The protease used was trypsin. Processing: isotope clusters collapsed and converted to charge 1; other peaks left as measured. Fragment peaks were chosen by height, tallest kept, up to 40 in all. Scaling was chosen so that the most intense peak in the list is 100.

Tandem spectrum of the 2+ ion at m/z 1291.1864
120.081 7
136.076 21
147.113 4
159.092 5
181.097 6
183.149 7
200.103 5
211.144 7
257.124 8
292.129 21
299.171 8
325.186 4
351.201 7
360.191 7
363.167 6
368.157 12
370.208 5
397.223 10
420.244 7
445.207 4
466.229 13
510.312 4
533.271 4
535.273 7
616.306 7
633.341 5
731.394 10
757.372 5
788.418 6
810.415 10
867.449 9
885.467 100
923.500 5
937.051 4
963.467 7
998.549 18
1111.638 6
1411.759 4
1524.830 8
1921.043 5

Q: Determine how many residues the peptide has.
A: 24 amino acid residues.

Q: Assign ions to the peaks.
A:
147.113 y1
420.244 y4
535.273 y5
731.394 y7
788.418 y8
885.467 y9
998.549 y10
1111.638 y11
1524.830 y15
1921.043 y18
292.129 b2
363.167 b3
183.149 internal-LP-28
200.103 internal-QA
211.144 internal-LP
257.124 internal-AQG
299.171 internal-QGL
351.201 internal-PGPV
370.208 internal-AQGL
397.223 internal-PIW
466.229 internal-PGPVD
136.076 imm Y
159.092 imm W

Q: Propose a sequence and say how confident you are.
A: YQAQGLPIWLNADILPGPVDATTK
Probability: 99%
Other candidates: none

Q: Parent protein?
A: SFRICE_014156 (SFRICE_014156, A0A2H1V3C7, Spodoptera frugiperda), residues 126 to 149; it is shared, with other genes numbering 1.

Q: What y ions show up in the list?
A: y1, y4, y5, y7, y8, y9, y10, y11, y15 and y18.